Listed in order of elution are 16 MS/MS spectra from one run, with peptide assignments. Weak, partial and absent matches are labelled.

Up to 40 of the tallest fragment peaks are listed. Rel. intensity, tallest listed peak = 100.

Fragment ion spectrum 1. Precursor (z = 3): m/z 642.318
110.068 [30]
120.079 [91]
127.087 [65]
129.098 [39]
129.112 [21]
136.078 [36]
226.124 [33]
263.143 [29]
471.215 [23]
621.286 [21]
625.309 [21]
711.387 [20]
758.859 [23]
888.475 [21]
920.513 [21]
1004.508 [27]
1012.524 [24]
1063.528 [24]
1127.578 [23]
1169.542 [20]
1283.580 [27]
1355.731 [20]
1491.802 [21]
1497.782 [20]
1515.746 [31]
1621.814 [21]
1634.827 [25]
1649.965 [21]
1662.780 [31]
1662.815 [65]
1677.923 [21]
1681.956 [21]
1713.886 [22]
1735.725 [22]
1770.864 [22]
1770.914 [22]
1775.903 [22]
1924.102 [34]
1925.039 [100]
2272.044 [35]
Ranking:
  GPSSDKALTFMKDHFLM - 90%
Monoisotopic mass: 1923.9223 Da; Share of listed intensity explained: 33%; Species: Homo sapiens
Ions assigned: imm. F (120.079), a2 (127.087), b14 (1515.746), b15 (1662.780), y2 (263.143), b10 (1004.508), a15 (1634.827), y15 (1770.864), b16 (1775.903), b16(2+) (888.475), b7-H2O (625.309), y9 (1169.542)

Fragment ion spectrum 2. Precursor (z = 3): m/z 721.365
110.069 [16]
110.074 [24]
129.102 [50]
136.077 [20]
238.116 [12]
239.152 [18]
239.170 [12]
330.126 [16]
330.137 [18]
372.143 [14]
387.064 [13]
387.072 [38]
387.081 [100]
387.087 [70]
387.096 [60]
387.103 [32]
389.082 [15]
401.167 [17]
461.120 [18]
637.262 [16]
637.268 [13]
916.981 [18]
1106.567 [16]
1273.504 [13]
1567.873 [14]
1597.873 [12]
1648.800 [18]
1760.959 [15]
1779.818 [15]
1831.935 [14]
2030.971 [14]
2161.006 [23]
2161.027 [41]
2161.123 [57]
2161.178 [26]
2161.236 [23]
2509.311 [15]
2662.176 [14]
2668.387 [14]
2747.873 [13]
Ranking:
  DDVALKNFAKYFLHQSHE - 90%
Monoisotopic mass: 2161.0593 Da; Share of listed intensity explained: 14%; Species: Homo sapiens
Ions assigned: imm. Y (136.077), y15(2+) (916.981), y13 (1648.800), b4 (401.167), imm. H (110.069), b3 (330.126), y3 (372.143), y5 (637.268)

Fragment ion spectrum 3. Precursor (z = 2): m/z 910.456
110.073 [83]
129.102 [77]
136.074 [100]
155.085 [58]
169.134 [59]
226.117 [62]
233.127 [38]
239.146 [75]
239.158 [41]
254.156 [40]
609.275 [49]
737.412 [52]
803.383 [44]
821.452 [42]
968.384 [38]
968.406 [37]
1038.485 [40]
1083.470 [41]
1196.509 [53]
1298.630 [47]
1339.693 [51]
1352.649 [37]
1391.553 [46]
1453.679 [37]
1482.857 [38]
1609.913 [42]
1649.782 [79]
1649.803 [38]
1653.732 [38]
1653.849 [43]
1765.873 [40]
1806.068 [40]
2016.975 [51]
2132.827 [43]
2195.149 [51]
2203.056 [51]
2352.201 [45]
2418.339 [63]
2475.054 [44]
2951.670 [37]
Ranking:
  GIPVTGVLDEETKEWM(ox) - 70%
  GIPVTGVLDEETKEW(ox)M - 30%
The peaks do not settle the modification site.
Species: Homo sapiens
Ions assigned under the best match: y14 (1649.782), y9 (1196.509), b13 (1339.693), y4 (609.275), y8 (1083.470), y11 (1352.649), y12 (1453.679), y7 (968.406)

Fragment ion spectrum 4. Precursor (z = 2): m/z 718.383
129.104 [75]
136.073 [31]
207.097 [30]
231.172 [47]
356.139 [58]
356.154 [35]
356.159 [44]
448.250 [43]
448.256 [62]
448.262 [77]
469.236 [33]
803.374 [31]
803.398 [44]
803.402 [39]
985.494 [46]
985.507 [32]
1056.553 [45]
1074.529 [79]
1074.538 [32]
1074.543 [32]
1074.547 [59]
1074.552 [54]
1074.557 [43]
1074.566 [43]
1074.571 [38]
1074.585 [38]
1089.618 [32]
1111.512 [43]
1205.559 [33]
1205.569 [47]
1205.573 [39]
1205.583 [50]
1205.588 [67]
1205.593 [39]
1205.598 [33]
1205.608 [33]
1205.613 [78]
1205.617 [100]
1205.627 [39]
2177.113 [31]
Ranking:
  KTFAPEEISAMVL - 90%
Monoisotopic mass: 1434.7429 Da; Share of listed intensity explained: 17%; Species: Homo sapiens
Ions assigned: b11 (1205.588), b4 (448.256), b10 (1074.547), y2 (231.172), b9-H2O (985.494), b7 (803.398)

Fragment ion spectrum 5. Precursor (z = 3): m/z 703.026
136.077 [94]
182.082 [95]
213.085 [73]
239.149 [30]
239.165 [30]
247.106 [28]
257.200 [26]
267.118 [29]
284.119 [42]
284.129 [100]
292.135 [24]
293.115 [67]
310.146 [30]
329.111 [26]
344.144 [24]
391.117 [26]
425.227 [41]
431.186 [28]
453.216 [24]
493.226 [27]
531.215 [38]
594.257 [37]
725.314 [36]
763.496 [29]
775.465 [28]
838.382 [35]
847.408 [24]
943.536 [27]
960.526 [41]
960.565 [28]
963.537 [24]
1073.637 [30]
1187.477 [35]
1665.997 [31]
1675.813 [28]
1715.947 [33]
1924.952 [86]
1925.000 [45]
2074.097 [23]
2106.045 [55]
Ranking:
  DPAFYMLKGKLQYELQY - 98%
Monoisotopic mass: 2106.0496 Da; Share of listed intensity explained: 39%; Species: Homo sapiens
Ions assigned: b3 (284.129), y1 (182.082), imm. Y (136.077), b2 (213.085), y2-NH3 (293.115), b5 (594.257), b6 (725.314), b7 (838.382), y2 (310.146), b4 (431.186), y2-H2O (292.135)

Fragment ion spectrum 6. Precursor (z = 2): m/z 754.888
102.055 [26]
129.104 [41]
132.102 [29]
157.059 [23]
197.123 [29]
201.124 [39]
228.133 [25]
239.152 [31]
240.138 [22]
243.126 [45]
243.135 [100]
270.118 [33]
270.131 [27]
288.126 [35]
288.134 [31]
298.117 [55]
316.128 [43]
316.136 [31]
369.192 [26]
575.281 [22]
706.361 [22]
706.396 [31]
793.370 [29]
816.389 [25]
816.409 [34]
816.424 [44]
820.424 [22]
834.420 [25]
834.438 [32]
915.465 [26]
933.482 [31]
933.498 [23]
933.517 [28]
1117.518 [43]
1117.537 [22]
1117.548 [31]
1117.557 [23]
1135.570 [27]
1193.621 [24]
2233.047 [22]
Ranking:
  EWVQKYVSDLEL - 90%
Monoisotopic mass: 1507.7559 Da; Share of listed intensity explained: 39%
Ions assigned: y2-H2O (243.135), b2-H2O (298.117), b2 (316.128), b6-H2O (816.409), a2 (288.134), b7 (933.482), y1 (132.102), b9 (1135.570), b7-H2O (915.465), a1 (102.055), b6 (834.420), y10 (1193.621), y7-H2O (820.424), b9-H2O (1117.537)

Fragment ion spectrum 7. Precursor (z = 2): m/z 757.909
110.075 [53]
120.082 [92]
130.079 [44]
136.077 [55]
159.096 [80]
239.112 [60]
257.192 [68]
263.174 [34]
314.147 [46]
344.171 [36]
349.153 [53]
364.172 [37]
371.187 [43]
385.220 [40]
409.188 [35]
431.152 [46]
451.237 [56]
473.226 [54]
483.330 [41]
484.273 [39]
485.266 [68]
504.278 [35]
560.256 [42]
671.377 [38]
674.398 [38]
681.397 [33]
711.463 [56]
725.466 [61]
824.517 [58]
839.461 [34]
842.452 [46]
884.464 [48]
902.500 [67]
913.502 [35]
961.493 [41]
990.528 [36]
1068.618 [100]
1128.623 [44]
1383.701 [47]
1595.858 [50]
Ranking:
  IAGKIIEVEDWEI - 90%
Monoisotopic mass: 1513.8028 Da; Share of listed intensity explained: 15%; Species: Homo sapiens
Ions assigned: b10 (1068.618), b7 (725.466), b8 (824.517), b12 (1383.701), b5 (483.330)

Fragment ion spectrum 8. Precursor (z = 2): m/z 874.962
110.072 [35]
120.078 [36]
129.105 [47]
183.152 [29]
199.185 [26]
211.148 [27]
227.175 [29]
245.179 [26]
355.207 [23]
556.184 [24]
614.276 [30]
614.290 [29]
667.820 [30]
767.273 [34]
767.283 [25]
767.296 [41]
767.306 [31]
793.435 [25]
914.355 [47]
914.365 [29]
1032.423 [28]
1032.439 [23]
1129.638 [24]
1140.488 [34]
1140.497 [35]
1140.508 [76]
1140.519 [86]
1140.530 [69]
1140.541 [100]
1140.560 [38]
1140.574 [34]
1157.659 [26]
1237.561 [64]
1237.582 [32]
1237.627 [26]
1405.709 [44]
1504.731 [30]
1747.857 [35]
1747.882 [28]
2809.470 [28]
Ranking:
  IIFPNHACEDPPAVLL - 90%
Monoisotopic mass: 1747.8967 Da; Share of listed intensity explained: 26%; Species: Homo sapiens
Ions assigned: b10 (1140.519), b11 (1237.561), imm. F (120.078), imm. H (110.072), b12(2+) (667.820), b14 (1504.731), b2 (227.175), y2 (245.179), a2 (199.185), b7 (793.435)

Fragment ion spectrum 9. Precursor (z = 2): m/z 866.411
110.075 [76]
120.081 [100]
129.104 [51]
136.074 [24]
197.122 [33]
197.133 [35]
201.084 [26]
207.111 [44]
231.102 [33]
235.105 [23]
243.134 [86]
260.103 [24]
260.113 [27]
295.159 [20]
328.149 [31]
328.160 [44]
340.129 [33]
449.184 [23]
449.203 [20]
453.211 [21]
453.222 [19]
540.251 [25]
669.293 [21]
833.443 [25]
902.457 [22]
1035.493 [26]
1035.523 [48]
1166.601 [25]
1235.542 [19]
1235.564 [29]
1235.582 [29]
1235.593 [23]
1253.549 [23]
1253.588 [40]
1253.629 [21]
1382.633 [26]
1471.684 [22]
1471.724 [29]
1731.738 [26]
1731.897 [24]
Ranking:
  KMALNQFSDMSFAEI - 90%
Monoisotopic mass: 1730.8008 Da; Share of listed intensity explained: 28%; Species: Homo sapiens
Ions assigned: imm. F (120.081), y2-H2O (243.134), b11-H2O (1235.564), b12-H2O (1382.633), b9 (1035.493), b7 (833.443), b11 (1253.549), b13 (1471.684), b8-H2O (902.457)

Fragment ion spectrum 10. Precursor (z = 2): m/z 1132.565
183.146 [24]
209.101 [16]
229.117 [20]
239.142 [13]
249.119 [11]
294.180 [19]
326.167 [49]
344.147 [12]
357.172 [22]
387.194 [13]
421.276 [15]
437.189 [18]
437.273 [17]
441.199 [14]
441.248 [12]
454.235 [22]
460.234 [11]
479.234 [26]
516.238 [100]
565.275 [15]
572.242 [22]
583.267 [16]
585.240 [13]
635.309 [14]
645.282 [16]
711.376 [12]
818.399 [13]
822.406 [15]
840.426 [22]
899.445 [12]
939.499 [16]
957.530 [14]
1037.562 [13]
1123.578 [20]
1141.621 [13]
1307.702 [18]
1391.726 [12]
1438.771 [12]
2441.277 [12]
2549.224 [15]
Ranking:
  EPIDQKFVAISDLYEPIDDG - 90%
Monoisotopic mass: 2263.0896 Da; Share of listed intensity explained: 49%; Species: Homo sapiens
Ions assigned: y5 (516.238), b7-H2O (840.426), internal PIDQ (454.235), precursor-H2O(2+) (1123.578), b4-H2O (437.189), y6 (645.282), b5 (583.267), b8-H2O (939.499), b2-H2O (209.101), b5-H2O (565.275), b8 (957.530), internal PIDD (441.199), b18(2+) (1037.562), internal AISD (387.194), b10 (1141.621), b6 (711.376), b13-H2O (1438.771), internal IDD (344.147)

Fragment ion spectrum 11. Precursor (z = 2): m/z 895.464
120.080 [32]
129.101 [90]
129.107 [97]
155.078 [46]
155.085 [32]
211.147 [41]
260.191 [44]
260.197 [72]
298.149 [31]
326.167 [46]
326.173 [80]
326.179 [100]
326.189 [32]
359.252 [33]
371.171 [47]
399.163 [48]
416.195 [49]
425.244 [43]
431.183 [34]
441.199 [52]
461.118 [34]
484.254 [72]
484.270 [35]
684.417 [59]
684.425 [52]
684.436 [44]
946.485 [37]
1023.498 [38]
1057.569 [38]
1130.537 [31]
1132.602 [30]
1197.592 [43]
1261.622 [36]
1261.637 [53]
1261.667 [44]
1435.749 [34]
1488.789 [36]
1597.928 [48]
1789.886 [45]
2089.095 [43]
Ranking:
  GPFNIESVM(ox)DPIDVKI - 99%
Monoisotopic mass: 1788.8968 Da; Share of listed intensity explained: 37%
Ions assigned: internal DPI (326.173), y2 (260.197), y11 (1261.637), internal DPID (441.199), y6 (684.425), b4 (416.195), b4-NH3 (399.163), b2 (155.078), precursor (1789.886), internal PIDV (425.244), y8 (946.485), y13 (1488.789), y3 (359.252), imm. F (120.080), y10 (1132.602)

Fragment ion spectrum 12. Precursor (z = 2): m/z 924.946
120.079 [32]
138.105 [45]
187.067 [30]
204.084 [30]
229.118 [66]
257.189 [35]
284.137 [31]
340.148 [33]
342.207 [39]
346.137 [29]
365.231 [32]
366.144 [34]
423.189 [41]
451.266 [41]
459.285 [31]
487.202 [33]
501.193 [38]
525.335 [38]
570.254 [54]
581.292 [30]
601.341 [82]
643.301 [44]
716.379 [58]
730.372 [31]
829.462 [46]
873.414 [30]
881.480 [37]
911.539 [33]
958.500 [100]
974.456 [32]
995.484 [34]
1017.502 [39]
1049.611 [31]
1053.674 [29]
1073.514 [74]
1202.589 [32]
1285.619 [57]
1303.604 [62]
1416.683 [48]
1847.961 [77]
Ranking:
  KMDLIDLEDETIDAEV - 99%
Monoisotopic mass: 1847.8710 Da; Share of listed intensity explained: 45%; Species: Homo sapiens
Ions assigned: b8 (958.500), b5 (601.341), b9 (1073.514), y2-H2O (229.118), b11 (1303.604), b6 (716.379), b11-H2O (1285.619), b12 (1416.683), b7 (829.462), b11-H2O(2+) (643.301), internal DLI (342.207), internal LEDE (487.202), b10 (1202.589), y8-H2O (873.414)

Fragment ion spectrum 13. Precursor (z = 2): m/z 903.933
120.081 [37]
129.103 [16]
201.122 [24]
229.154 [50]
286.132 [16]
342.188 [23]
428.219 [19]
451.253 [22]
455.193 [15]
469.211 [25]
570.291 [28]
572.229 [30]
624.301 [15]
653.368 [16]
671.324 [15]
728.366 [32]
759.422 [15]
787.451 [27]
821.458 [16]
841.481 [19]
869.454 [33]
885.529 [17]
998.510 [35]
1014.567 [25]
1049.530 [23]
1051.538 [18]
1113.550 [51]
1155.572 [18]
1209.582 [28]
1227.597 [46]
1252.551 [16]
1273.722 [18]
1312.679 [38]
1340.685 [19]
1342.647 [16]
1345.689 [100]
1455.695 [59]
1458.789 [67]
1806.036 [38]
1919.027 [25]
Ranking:
  LDGQRWIEDNLDFSV - 90%
Monoisotopic mass: 1805.8584 Da; Share of listed intensity explained: 44%; Species: Homo sapiens
Ions assigned: b12 (1455.695), b9 (1113.550), b10 (1227.597), a11 (1312.679), imm. F (120.081), b8 (998.510), b7 (869.454), b12(2+) (728.366), b5 (570.291), b10-H2O (1209.582), a2 (201.122), internal GQR (342.188), a7 (841.481), b11 (1340.685), y9 (1051.538), b3 (286.132)

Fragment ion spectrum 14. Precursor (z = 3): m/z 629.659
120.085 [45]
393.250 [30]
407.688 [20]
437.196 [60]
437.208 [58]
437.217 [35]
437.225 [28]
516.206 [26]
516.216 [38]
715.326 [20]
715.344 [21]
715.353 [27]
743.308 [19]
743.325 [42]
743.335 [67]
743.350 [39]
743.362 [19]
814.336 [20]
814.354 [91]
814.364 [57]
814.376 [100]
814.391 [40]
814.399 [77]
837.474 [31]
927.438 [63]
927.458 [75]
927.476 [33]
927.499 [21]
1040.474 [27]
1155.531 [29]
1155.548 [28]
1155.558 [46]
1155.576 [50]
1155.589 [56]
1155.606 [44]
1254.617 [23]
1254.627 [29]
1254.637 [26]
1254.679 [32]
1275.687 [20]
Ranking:
  REDDNIAIIDVPVPSFS - 90%
Monoisotopic mass: 1885.9422 Da; Share of listed intensity explained: 26%; Species: Homo sapiens
Ions assigned: b8 (927.458), b6 (743.335), y4 (437.208), b7 (814.364), b10 (1155.558), internal VPVP (393.250), b11 (1254.637), b4 (516.206), a6 (715.344), b7(2+) (407.688)

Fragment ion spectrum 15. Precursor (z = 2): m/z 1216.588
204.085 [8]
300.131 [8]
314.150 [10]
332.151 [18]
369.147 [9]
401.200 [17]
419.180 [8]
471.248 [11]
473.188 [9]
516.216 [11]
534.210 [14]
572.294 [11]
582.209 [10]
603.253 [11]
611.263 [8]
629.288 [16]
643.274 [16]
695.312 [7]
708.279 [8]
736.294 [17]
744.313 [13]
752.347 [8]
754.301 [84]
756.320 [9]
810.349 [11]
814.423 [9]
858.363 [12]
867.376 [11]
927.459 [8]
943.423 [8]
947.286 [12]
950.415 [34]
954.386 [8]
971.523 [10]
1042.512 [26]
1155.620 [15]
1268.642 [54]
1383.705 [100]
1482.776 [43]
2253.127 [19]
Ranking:
  DIREDDNIAIIDVPVPSFSDSD - 90%
Monoisotopic mass: 2431.1391 Da; Share of listed intensity explained: 58%; Species: Homo sapiens
Ions assigned: b12 (1383.705), y7 (754.301), b11 (1268.642), b13 (1482.776), y9 (950.415), b9 (1042.512), y7-H2O (736.294), b5 (629.288), b6 (744.313), b7 (858.363), b8-NH3 (954.386), b5-H2O (611.263)

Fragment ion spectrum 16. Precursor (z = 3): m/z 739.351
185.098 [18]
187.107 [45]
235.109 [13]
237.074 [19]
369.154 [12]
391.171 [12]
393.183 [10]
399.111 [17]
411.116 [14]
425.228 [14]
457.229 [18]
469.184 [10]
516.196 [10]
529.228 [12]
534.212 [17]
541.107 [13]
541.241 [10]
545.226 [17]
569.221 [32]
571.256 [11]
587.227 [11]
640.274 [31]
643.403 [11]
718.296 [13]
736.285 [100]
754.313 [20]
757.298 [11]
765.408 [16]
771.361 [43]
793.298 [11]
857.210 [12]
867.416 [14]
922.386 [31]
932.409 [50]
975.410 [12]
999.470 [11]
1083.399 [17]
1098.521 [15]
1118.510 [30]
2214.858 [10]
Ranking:
  EDDNIAIIDVPVPSFSDSDPA - 90%
Monoisotopic mass: 2215.0168 Da; Share of listed intensity explained: 36%; Species: Homo sapiens
Ions assigned: y2 (187.107), b7 (771.361), b5-H2O (569.221), b6-H2O (640.274), y9 (922.386), y11 (1118.510), b7-NH3 (754.313), b10 (1098.521), b8-NH3 (867.416), b9 (999.470), b5 (587.227)

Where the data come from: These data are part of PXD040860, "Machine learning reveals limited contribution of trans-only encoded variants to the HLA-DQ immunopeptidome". Sample: Homo sapiens. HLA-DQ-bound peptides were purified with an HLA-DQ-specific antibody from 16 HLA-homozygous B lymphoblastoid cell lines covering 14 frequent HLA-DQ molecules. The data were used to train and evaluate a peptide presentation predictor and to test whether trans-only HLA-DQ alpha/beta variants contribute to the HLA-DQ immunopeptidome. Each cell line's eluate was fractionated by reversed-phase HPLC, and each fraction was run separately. The analysis was done without digesting the sample with a protease. Source instrument: TripleTOF 5600.